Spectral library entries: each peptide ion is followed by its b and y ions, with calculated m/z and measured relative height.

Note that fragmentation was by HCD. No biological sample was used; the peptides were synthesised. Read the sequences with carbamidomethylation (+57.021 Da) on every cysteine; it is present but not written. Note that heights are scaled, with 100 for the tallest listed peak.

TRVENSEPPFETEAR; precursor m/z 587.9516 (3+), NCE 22
175.119 0.7% "y1"
246.156 2.0% "y2"
344.175 0.9% "b6(2+)"
375.199 0.6% "y3"
408.696 3.7% "b7(2+)"
425.209 4.0% "y7(2+)"
457.222 3.3% "b8(2+)"
473.735 100.0% "y8(2+)"
476.246 3.1% "y4"
486.267 1.3% "b4"
505.749 1.1% "b9(2+)"
600.310 3.8% "b5"
605.289 2.7% "y5"
643.804 1.1% "b11(2+)"
687.342 5.2% "b6"
752.357 2.8% "y6"
816.385 47.8% "b7"
849.410 12.6% "y7"
913.437 1.0% "b8"
946.463 13.3% "y8"

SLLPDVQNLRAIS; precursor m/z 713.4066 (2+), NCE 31
106.050 0.9% "y1"
201.123 80.5% "b2"
219.134 2.1% "y2"
290.171 0.4% "y3"
314.207 15.2% "b3"
401.233 0.3% "y7(2+)"
411.260 0.6% "b4"
446.272 7.6% "y4"
450.767 0.4% "y8(2+)"
508.280 0.7% "y9(2+)"
526.287 0.4% "b5"
556.807 100.0% "y10(2+)"
559.356 4.9% "y5"
568.825 0.2% "b10(2+)"
604.343 1.7% "b11(2+)"
613.349 22.4% "y11(2+)"
625.356 1.1% "b6"
660.885 0.2% "b12(2+)"
673.399 10.3% "y6"
801.458 15.8% "y7"
867.457 0.2% "b8"
900.526 13.6% "y8"
1015.553 9.5% "y9"
1112.606 78.7% "y10"
1136.642 0.6% "b10"
1207.679 1.3% "b11"
1225.690 4.7% "y11"

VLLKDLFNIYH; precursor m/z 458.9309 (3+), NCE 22
156.077 17.3% "y1"
213.160 24.1% "b2"
216.616 1.0% "y3(2+)"
273.637 1.8% "y4(2+)"
319.140 14.6% "y2"
326.244 1.1% "b3"
341.729 0.3% "b6(2+)"
347.171 2.1% "y5(2+)"
415.263 0.8% "b7(2+)"
432.224 8.9% "y3"
472.284 0.4% "b8(2+)"
525.274 19.6% "y8(2+)"
546.267 23.8% "y4"
569.366 2.7% "b5"
581.816 100.0% "y9(2+)"
638.358 44.5% "y10(2+)"
682.450 14.9% "b6"
693.336 8.7% "y5"
806.420 3.1% "y6"
829.518 3.2% "b7"
921.446 15.9% "y7"
943.561 1.8% "b8"
1049.542 1.8% "y8"

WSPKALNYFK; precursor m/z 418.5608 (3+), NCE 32
147.113 69.1% "y1"
274.119 12.5% "b2"
286.147 1.6% "y4(2+)"
294.181 79.2% "y2"
442.255 29.7% "y7(2+)"
457.245 41.7% "y3"
490.782 57.0% "y8(2+)"
534.298 33.6% "y9(2+)"
570.303 3.4% "b5"
571.287 52.2% "y4"
684.372 38.3% "y5"
755.409 100.0% "y6"
883.504 43.3% "y7"
980.556 1.3% "y8"

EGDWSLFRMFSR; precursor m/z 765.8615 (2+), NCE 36
175.119 21.4% "y1"
262.151 5.6% "y2"
302.098 7.1% "b3"
409.219 6.2% "y3"
478.760 2.8% "y7(2+)"
488.178 0.7% "b4"
496.235 0.8% "b8(2+)"
522.276 5.3% "y8(2+)"
540.260 13.0% "y4"
575.210 2.8% "b5"
615.316 100.0% "y9(2+)"
672.830 3.3% "y10(2+)"
701.340 19.8% "y11(2+)"
843.429 0.9% "y6"
991.463 3.2% "b8"
1043.546 1.2% "y8"
1122.504 1.3% "b9"
1356.604 2.8% "b11"

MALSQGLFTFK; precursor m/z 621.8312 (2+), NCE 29
147.113 15.8% "y1"
203.085 93.3% "b2"
294.181 13.7% "y2"
316.169 23.7% "b3"
395.229 20.5% "y3"
403.201 7.8% "b4"
420.734 7.0% "y7(2+)"
542.297 17.3% "y4"
655.381 5.8% "y5"
712.403 50.9% "y6"
840.461 25.4% "y7"
927.493 100.0% "y8"
1040.578 53.9% "y9"
1111.615 17.2% "y10"